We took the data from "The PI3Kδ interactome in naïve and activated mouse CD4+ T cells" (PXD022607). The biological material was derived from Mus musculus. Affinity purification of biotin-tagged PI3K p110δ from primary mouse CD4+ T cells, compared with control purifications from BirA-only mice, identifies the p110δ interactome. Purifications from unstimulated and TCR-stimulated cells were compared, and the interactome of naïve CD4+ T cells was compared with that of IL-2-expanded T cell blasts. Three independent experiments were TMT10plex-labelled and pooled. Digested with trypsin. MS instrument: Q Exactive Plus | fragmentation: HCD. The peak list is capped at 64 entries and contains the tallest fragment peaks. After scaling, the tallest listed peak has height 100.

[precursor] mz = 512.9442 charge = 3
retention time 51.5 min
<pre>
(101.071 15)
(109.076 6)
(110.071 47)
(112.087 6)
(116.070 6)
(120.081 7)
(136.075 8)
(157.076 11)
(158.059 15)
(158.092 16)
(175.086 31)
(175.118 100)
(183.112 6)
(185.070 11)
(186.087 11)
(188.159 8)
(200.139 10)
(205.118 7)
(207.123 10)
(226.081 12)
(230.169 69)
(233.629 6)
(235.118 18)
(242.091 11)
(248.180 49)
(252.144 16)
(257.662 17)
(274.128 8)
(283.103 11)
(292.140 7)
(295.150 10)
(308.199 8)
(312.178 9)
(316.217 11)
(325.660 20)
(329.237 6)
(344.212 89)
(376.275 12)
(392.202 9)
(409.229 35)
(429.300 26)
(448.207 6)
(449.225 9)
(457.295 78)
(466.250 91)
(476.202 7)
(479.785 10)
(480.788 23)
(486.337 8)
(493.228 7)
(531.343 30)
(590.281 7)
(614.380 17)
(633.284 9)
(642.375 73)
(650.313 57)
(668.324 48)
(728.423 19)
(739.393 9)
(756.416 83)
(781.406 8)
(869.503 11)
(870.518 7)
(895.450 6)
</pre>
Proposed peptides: {"(tmt)-NLGQNLW(ox)GPHR": "90%"}
Molecular formula: C65[13C]4H106N21[15N]O18
Calculated monoisotopic mass: 1535.8160 Da
Precursor mass error: -3.4 ppm
Share of listed intensity explained: 67%
Backbone bonds with an ion: 9 of 10
From protein: Protein RCC2 (Rcc2, Q8BK67)
Residues: 129-139
Protein's organism: Mus musculus
Marked peaks: 101.07: Imm-Q, 110.07: Imm-H, 112.09: Imm-R-17, 158.09: y1-17, 175.12: y1, 186.09: internal GQ, 205.12: y3^2, 207.12: internal PH-28, 230.17: intact tag, 233.63: y4^2, 235.12: internal PH, 292.14: internal GPH, 295.15: y2-17, 312.18: y2, 316.22: a1, 344.21: b1, 392.20: y3-17, 409.23: y3, 429.30: a2, 449.23: y4-17, 457.30: b2, 466.25: y4, 614.38: a4, 642.38: b4, 668.32: y5, 728.42: a5, 739.39: b5-17, 756.42: b5, 781.41: y6, 869.50: b6, 895.45: y7